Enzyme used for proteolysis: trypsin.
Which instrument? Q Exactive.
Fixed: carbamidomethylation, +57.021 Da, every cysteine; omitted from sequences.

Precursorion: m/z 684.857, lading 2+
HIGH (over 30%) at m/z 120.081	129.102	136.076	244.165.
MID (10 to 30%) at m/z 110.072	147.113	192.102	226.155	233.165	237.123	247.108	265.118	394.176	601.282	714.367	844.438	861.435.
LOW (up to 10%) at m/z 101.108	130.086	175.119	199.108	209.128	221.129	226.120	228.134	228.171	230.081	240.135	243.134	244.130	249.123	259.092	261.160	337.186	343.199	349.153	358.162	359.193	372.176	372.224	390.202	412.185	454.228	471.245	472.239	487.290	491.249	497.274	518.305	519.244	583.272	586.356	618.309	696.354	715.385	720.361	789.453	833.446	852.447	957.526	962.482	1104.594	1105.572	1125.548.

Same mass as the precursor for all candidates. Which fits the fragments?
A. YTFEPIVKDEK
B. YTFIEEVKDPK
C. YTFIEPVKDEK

Option B, YTFIEEVKDPK.

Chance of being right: 99%
Assigned peaks: 147.113 [y1+], 244.165 [y2+], 359.193 [y3+], 487.290 [y4+], 586.356 [y5+], 844.438 [y7+], 957.526 [y8+], 1104.594 [y9+], 265.118 [b2+], 412.185 [b3+], 1125.548 [b9+], 129.102 [y1-H2O+], 130.086 [y1-NH3+], 226.155 [y2-H2O+], 247.108 [b2-H2O+], 394.176 [b3-H2O+], 237.123 [a2+], 221.129 [int. TF-CO], 228.171 [int. VK], 233.165 [int. FI-CO], 243.134 [int. IE], 244.130 [int. KD], 249.123 [int. TF], 259.092 [int. EE], 261.160 [int. FI], 343.199 [int. VKD], 358.162 [int. EEV], 372.176 [int. IEE], 390.202 [int. FIE], 471.245 [int. IEEV], 472.239 [int. EVKD], 491.249 [int. TFIE], 519.244 [int. FIEE], 101.108 [K immonium], 120.081 [F immonium], 136.076 [Y immonium]